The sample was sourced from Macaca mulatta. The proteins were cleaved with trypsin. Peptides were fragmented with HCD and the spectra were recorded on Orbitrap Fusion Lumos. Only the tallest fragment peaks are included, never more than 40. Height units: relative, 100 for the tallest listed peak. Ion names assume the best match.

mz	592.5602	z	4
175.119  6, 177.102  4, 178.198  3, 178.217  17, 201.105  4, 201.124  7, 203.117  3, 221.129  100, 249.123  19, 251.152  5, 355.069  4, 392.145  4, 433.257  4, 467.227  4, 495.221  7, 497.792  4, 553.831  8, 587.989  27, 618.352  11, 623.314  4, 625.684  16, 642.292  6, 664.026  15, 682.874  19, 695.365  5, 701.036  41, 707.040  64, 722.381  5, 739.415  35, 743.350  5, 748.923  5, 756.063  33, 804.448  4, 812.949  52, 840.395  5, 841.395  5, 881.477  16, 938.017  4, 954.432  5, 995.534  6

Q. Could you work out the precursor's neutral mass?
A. 2366.212 Da, calculated as (m/z − 1.00728) × 4.

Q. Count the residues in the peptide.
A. Peptide length = 19 residues.

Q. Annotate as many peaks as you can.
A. 175.119 = y1 +R; 433.257 = y7++; 553.831 = y9++ +LQ; 618.352 = y10++ +E; 682.874 = y11++ +E; 739.415 = y12++ +L; 812.949 = y13++ +F; 881.477 = y14++ +H; 587.989 = y14+++; 938.017 = y15++ +L; 625.684 = y15+++; 995.534 = y16++ +D; 664.026 = y16+++; 707.040 = y17+++ +E; 756.063 = y18+++ +F; 249.123 = b2 +TF; 221.129 = a2; 251.152 = int. LH; 392.145 = int. FED; 495.221 = int. EDLH

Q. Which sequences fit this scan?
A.
* TFEDLHFLEELQLGHNRIR (near certain)

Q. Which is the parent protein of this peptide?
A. Insulin-like growth factor-binding protein complex acid labile subunit (EGK_12354, G7NQT2), residues 366 to 384 (not unique: other genes encoding it, 1).